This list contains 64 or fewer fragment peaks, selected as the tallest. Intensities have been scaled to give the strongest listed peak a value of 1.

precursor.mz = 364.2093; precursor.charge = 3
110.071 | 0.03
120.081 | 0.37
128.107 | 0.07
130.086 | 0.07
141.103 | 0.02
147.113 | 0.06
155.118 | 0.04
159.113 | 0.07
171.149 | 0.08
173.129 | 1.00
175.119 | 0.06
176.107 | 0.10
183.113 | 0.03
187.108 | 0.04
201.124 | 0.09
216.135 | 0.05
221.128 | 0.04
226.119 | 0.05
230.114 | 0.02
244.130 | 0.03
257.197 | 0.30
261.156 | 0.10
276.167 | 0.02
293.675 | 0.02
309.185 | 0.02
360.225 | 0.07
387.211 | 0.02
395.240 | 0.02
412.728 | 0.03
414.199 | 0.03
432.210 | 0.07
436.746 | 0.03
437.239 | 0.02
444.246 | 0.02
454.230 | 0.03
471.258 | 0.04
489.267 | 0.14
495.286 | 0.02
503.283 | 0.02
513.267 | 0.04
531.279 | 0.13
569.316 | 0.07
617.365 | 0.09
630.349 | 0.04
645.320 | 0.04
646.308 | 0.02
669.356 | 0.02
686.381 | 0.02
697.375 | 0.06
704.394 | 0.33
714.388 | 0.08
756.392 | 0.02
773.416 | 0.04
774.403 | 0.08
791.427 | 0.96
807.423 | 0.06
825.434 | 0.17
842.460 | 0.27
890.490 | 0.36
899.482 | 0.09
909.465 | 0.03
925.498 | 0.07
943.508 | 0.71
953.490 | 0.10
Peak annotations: y1 = 147.113; y2 = 261.156; y3 = 360.225; y4 = 489.267; y5 = 617.365; y5²⁺ = 309.185; y6 = 704.394; y7 = 791.427; y8 = 890.490; y9²⁺ = 495.286; b2 = 201.124; y1-NH3 = 130.086; y2-NH3 = 244.130; y4-H2O = 471.258; y6-H2O = 686.381; y7-H2O = 773.416; y7-NH3 = 774.403; y7-H2O²⁺ = 387.211; y8-H2O²⁺ = 436.746; y8-NH3²⁺ = 437.239; b2-H2O = 183.113; a2 = 173.129; int(VS-CO) = 159.113; int(VS) = 187.108; int(SK) = 216.135; int(SSKE) = 432.210; int(SKEV) = 444.246
Peptide candidates:
1) TVVSSKEVNK, 99%
Mods: none; Monoisotopic mass: 1089.6030 Da; Explained intensity: 53%; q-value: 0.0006; Taxon: Homo sapiens; Observed mass: 1089.606 Da; Residues whose order the peaks leave open: none

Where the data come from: This sample is of Homo sapiens origin. The sample: material: primary tumor tissue (colon); clinical group: colorectal adenocarcinoma; extract: HLA class I peptides (W6/32 immunoprecipitation). Keep in mind that nobody digested this sample with a protease before measuring it. What were the spectra measured on? Orbitrap Ascend.